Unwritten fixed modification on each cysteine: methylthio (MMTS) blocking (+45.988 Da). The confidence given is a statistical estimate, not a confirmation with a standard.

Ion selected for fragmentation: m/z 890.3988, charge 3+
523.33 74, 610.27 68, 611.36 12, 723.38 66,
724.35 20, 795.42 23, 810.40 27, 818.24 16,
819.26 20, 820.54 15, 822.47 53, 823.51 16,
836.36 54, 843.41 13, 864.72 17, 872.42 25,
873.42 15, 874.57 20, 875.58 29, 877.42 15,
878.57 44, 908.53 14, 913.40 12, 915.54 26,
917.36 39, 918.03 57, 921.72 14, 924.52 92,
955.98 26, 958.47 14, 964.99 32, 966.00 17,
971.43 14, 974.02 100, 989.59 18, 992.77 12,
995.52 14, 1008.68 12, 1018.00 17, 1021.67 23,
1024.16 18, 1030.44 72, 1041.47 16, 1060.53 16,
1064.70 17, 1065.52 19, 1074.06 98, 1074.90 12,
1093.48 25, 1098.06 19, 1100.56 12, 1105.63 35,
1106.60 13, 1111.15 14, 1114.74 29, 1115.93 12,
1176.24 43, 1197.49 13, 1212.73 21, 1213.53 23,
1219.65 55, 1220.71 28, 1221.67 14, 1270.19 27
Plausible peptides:
1. SNSMTNGGSPGWNLDDDVVISGFSGR | 0.90
Calculated monoisotopic mass: 2668.1824 Da
Share of listed intensity explained: 51%
Bond coverage: 9 of 25
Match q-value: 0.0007
Precursor neutral mass: 2668.175 Da
Interpreted peaks:
523.33 74 y_5, 610.27 68 y_6, 611.36 12 y_6 isotope, 723.38 66 y_7,
724.35 20 y_7 isotope, 795.42 23 ?, 810.40 27 ?, 818.24 16 ?,
819.26 20 b_9-NH3, 820.54 15 ?, 822.47 53 y_8, 823.51 16 y_8 isotope,
836.36 54 b_9, 843.41 13 ?, 864.72 17 ?, 872.42 25 ?,
873.42 15 ?, 874.57 20 ?, 875.58 29 ?, 877.42 15 ?,
878.57 44 ?, 908.53 14 ?, 913.40 12 ?, 915.54 26 ?,
917.36 39 y_17 2+, 918.03 57 ?, 921.72 14 ?, 924.52 92 b_18 2+,
955.98 26 ?, 958.47 14 ?, 964.99 32 b_19-H2O 2+, 966.00 17 ?,
971.43 14 ?, 974.02 100 b_19 2+, 989.59 18 y_19 2+, 992.77 12 ?,
995.52 14 ?, 1008.68 12 ?, 1018.00 17 y_20 2+, 1021.67 23 ?,
1024.16 18 ?, 1030.44 72 b_20 2+, 1041.47 16 ?, 1060.53 16 ?,
1064.70 17 ?, 1065.52 19 ?, 1074.06 98 b_21 2+, 1074.90 12 ?,
1093.48 25 ?, 1098.06 19 ?, 1100.56 12 ?, 1105.63 35 ?,
1106.60 13 ?, 1111.15 14 ?, 1114.74 29 ?, 1115.93 12 ?,
1176.24 43 b_23 2+, 1197.49 13 ?, 1212.73 21 ?, 1213.53 23 ?,
1219.65 55 b_24 2+, 1220.71 28 ?, 1221.67 14 ?, 1270.19 27 ?

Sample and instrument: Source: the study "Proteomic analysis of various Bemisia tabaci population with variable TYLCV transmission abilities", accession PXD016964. Derived from Bemisia tabaci. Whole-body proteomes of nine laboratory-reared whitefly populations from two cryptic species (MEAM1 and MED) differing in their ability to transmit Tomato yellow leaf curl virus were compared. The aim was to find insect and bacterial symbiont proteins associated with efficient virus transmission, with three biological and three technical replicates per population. Digestion enzyme: trypsin. The measurements were made on LTQ Orbitrap Velos. Fragment masses are of low resolution, good to about 0.5 m/z.